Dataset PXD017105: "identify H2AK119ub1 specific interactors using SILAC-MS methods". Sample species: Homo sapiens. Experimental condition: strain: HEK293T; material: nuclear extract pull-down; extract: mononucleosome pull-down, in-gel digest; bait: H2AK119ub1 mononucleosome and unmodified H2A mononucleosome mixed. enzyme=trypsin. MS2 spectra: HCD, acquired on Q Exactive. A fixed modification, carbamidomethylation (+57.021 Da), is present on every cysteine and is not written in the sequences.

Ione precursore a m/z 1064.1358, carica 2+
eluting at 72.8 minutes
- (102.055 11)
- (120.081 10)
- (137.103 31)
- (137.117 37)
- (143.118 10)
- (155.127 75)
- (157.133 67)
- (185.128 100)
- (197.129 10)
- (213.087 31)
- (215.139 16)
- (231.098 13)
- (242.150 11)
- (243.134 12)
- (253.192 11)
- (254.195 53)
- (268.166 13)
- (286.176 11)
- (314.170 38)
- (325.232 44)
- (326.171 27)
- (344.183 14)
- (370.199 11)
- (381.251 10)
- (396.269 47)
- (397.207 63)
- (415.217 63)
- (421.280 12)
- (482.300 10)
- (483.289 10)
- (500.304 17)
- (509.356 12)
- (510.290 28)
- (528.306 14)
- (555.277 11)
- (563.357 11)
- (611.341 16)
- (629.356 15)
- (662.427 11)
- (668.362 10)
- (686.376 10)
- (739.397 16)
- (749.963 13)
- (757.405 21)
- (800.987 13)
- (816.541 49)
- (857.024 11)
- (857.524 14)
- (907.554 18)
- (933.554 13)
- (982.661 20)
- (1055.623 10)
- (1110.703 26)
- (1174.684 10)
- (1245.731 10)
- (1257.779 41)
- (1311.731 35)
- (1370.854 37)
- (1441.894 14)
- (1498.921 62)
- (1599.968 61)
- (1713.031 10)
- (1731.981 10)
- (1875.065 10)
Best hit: ALETLTGALFQR(+10.01)PPLIAAVK(+8.01) [99%]
PTMs: a heavy SILAC label on R12 and a heavy SILAC label on K20 | Calculated mass: 2126.2582 Da | Share of listed intensity explained: 88% | Protein match: H/ACA ribonucleoprotein complex subunit DKC1 (DKC1, O60832) | Residues: 172-191 | Protein's organism: Homo sapiens | Precursor neutral mass: 2126.257 Da
Fragment annotation: 155.127 [y1] | 254.195 [y2] | 325.232 [y3] | 396.269 [y4] | 509.356 [y5] | 816.541 [y8] | 982.661 [y9] | 1110.703 [y10] | 1257.779 [y11] | 1370.854 [y12] | 1441.894 [y13] | 1498.921 [y14] | 749.963 [y14^2+] | 1599.968 [y15] | 1713.031 [y16] | 857.024 [y16^2+] | 907.554 [y17^2+] | 185.128 [b2] | 314.170 [b3] | 415.217 [b4] | 528.306 [b5] | 629.356 [b6] | 686.376 [b7] | 757.405 [b8] | 1311.731 [b12] | 1731.981 [b16] | 137.117 [y1-H2O] | 397.207 [b4-H2O] | 510.290 [b5-H2O] | 611.341 [b6-H2O] | 668.362 [b7-H2O] | 739.397 [b8-H2O] | 157.133 [a2] | 286.176 [a3] | 500.304 [a5] | 1055.623 [parent-NH3^2+] | 197.129 [internal TL-H2O] | 213.087 [internal ET-H2O] | 215.139 [internal TL] | 231.098 [internal ET] | 242.150 [internal GAL] | 243.134 [internal LE] | 326.171 [internal LET-H2O] | 344.183 [internal LET] | 421.280 [internal PPLI] | 563.357 [internal PPLIAA] | 102.055 [E immonium] | 120.081 [F immonium] | 857.524 [y16^2+ isotope]